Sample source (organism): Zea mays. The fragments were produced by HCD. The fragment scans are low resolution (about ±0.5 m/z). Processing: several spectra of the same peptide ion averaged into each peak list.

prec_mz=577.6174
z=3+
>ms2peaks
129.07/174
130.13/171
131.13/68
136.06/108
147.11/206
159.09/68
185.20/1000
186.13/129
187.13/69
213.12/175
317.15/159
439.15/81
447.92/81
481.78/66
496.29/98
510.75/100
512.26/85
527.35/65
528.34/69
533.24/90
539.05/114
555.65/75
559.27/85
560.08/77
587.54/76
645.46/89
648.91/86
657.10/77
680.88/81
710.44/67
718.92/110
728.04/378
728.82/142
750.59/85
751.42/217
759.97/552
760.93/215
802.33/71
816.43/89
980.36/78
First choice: VIGTADGHNSM[Oxidation]VTDAVK, 99%
Formula: C71H119N21O27S; Calculated mass: 1729.8305 Da; Cleavages seen: 9 of 16; Order taken from the database: G3-T4, D6-G7, N9-V12, T13-D14, A15-V16
Peak assignments:
m/z 185.20: a2
m/z 759.97: y15++
m/z 751.42: b8
m/z 147.11: y1
m/z 213.12: b2
m/z 129.07: y1-H2O
m/z 317.15: y3
m/z 533.24: y5
m/z 645.46: y12++
m/z 816.43: y16++
m/z 559.27: y10++
m/z 680.88: y13++
m/z 980.36: y9
m/z 159.09: y3++